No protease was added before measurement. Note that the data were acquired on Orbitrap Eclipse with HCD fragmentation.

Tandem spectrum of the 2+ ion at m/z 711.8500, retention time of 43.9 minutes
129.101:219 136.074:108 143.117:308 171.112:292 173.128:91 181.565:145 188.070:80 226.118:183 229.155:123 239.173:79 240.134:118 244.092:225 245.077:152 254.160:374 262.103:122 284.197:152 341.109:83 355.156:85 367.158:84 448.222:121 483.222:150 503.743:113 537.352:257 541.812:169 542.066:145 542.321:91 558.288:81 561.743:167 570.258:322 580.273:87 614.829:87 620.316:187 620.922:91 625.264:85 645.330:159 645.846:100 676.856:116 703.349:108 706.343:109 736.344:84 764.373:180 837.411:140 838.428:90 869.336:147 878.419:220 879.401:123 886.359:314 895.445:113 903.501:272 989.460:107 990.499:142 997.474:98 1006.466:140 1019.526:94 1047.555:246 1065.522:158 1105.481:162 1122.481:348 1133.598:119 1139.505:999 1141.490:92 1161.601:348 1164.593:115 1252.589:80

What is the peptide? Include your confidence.
GLLPRPPGDSGNQD - almost certain, 99%

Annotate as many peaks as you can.
1139.505: y11+
254.160: internal PR
1161.601: b12+
1122.481: y11-NH3+
570.258: y11++
886.359: y9+
143.117: a2+
171.112: b2+
903.501: b9+
537.352: b5+
1047.555: b11+
244.092: y2-H2O+
620.316: internal PRPPGD
561.743: y11-NH3++
645.330: b13++
284.197: b3+
245.077: y2-NH3+
869.336: y9-NH3+
262.103: y2+
1133.598: a12+
703.349: parent-NH3++
367.158: internal PPGD
1252.589: y12+

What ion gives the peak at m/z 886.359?
The peak at m/z 886.359 comes from y9+, that is, the last 9 residues (PPGDSGNQD), charge 1+.

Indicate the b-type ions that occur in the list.
b2, b3, b5, b9, b11, b12 and b13.